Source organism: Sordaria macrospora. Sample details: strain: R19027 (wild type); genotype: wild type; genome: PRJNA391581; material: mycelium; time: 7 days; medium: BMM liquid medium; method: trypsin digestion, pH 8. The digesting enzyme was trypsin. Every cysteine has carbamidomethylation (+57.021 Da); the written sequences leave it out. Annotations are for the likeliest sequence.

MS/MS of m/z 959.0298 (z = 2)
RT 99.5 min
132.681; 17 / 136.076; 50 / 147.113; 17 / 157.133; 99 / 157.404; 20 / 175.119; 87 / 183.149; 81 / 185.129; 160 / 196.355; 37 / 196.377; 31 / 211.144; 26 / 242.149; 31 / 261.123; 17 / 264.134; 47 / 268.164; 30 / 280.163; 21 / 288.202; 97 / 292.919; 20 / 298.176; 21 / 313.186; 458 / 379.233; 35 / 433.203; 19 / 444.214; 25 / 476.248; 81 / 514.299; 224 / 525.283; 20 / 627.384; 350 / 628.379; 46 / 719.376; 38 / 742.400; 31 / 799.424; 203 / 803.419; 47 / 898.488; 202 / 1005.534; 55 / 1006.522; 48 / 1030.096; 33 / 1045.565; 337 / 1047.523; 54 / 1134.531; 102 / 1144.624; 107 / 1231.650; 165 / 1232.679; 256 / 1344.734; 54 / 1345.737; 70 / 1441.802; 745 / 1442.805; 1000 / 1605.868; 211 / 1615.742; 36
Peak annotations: y1 175.119, y2 288.202, y4 514.299, y5 627.384, y6 742.400, y7 799.424, y8 898.488, y9 1045.565, y10 1144.624, y11 1231.650, y12 1344.734, y13 1441.802, b2 185.129, b3 313.186, b4 476.248, a2 157.133, int(PI-CO) 183.149, int(PI) 211.144, int(LQ) 242.149, int(YP) 261.123, int(PIS-H2O) 280.163, int(PIS) 298.176, imm Y 136.076, y12+i 1345.737, y13+i 1442.805
Best candidate: ALQYPISVFVGDIPELR, confident, 99%
PTMs: none
Calculated mass: 1916.0407 Da
Precursor mass error: +2.2 ppm
Bond coverage: 14 of 16
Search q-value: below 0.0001
Protein match: xanthine dehydrogenase (SMACR_04084, A0A8S8ZLZ7)
Position in protein: 303-319
Species: Sordaria macrospora